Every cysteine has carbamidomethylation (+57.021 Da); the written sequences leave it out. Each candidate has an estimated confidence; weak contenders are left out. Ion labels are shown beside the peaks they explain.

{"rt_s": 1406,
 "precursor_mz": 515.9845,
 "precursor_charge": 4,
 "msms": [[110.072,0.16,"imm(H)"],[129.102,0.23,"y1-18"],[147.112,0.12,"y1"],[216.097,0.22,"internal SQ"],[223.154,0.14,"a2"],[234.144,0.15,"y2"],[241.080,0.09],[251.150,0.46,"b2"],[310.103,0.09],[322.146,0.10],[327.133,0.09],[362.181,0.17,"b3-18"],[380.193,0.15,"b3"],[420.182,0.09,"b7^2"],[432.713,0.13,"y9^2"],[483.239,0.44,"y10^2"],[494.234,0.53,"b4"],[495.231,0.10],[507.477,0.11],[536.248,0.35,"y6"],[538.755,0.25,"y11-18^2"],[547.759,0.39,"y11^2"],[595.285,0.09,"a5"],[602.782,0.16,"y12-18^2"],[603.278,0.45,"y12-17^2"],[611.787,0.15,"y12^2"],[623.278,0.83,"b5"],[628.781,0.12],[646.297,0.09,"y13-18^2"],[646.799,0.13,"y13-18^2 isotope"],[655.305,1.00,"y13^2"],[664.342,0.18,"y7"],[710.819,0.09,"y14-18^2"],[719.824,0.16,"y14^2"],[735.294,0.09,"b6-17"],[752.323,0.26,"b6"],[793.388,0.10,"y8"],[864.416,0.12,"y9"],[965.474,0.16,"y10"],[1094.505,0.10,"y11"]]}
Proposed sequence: HLENEESQETAEKGGGMSK 0.99
Formula: C82H133N25O35S | Explained intensity: 92% | Backbone bonds with an ion: 14 of 18 | Protein: Protein FAM170A (FAM170A, A1A519) | Protein positions: 9-27 | Residues the ladder does not order: H1-L2, G14-M17

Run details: The sample originates from Homo sapiens. Digestion enzyme: trypsin. Precursors were fragmented using HCD.